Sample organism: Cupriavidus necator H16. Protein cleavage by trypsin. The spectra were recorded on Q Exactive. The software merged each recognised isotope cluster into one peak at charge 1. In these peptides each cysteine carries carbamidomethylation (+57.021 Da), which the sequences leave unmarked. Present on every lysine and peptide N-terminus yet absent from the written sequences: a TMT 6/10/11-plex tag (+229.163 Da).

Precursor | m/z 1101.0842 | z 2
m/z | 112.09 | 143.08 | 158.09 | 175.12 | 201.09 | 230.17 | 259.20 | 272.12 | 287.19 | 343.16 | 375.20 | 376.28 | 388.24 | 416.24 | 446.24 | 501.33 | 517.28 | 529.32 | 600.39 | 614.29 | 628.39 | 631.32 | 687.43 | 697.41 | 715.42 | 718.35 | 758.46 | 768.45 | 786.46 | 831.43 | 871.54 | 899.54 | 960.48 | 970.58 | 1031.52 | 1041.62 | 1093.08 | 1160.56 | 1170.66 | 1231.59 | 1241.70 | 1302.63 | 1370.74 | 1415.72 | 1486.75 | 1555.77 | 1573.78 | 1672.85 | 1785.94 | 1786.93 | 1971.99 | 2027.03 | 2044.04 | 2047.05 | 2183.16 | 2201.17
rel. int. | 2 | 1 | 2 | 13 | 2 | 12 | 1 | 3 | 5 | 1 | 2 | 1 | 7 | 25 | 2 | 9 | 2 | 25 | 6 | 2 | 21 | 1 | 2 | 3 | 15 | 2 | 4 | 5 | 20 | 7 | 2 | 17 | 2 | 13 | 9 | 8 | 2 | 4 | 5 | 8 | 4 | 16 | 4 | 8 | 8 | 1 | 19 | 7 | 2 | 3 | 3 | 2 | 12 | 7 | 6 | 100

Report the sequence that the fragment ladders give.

Since the precursor at m/z 1101.0842 has charge 2+, its neutral mass is 2200.154 Da.

y series, C-terminal end first, starting from the mass of water plus a proton (19.018):
y1 175.12: +156.10 = R
y3 375.20: +200.08 = possibly A + E
y4 446.24: +71.04 = A
y5 517.28: +71.04 = A
y6 631.32: +114.04 = N
y7 718.35: +87.03 = S
y8 831.43: +113.08 = L/I
y9 960.48: +129.05 = E
y10 1031.52: +71.04 = A
y11 1160.56: +129.04 = E
y12 1231.59: +71.03 = A
y13 1302.63: +71.04 = A
y14 1415.72: +113.09 = L/I
y15 1486.75: +71.03 = A
y16 1573.78: +87.03 = S
y17 1672.85: +99.07 = V
y18 1785.94: +113.09 = L/I
Mass difference, last y ion to MH+: 415.22 = possibly A + D, or E + G, after taking off the terminal +229.16

Here is the b series, read from the N-terminus and starting from a proton (1.007):
b1 287.19: +286.18 = G with the terminal +229.16
b2 416.24: +129.05 = E
b3 529.32: +113.08 = L/I
b4 628.39: +99.07 = V
b5 715.42: +87.03 = S
b6 786.46: +71.04 = A
b7 899.54: +113.08 = L/I
b8 970.58: +71.04 = A
b9 1041.62: +71.04 = A
b10 1170.66: +129.04 = E
b11 1241.70: +71.04 = A
b12 1370.74: +129.04 = E

That gives GELVSALAAEAELSNAA[gap 200.08]R; these steps do not settle the rest. L is written for L/I.

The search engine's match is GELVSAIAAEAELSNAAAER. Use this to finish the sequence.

- AE: calculated 200.080, observed 200.08
Its calculated mass is 2200.154 Da, and the precursor gives 2200.154.

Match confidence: 99%
Explained peaks:
| m/z | ion |
|---|---|
| 112.09 | imm. R-NH3 |
| 143.08 | int AA |
| 158.09 | y_1-NH3 |
| 175.12 | y_1 |
| 201.09 | int AE |
| 230.17 | cleaved tag |
| 259.20 | a_1 |
| 272.12 | int AAE |
| 287.19 | b_1 |
| 343.16 | int AAEA |
| 375.20 | y_3 |
| 388.24 | a_2 |
| 416.24 | b_2 |
| 446.24 | y_4 |
| 501.33 | a_3 |
| 517.28 | y_5 |
| 529.32 | b_3 |
| 600.39 | a_4 |
| 614.29 | y_6-NH3 |
| 628.39 | b_4 |
| 631.32 | y_6 |
| 687.43 | a_5 |
| 697.41 | b_5-H2O |
| 715.42 | b_5 |
| 718.35 | y_7 |
| 758.46 | a_6 |
| 768.45 | b_6-H2O |
| 786.46 | b_6 |
| 831.43 | y_8 |
| 871.54 | a_7 |
| 899.54 | b_7 |
| 960.48 | y_9 |
| 970.58 | b_8 |
| 1031.52 | y_10 |
| 1041.62 | b_9 |
| 1160.56 | y_11 |
| 1170.66 | b_10 |
| 1231.59 | y_12 |
| 1241.70 | b_11 |
| 1302.63 | y_13 |
| 1370.74 | b_12 |
| 1415.72 | y_14 |
| 1486.75 | y_15 |
| 1555.77 | y_16-H2O |
| 1573.78 | y_16 |
| 1672.85 | y_17 |
| 1785.94 | y_18 |
| 1786.93 | y_18 M+1 |
| 2201.17 | precursor |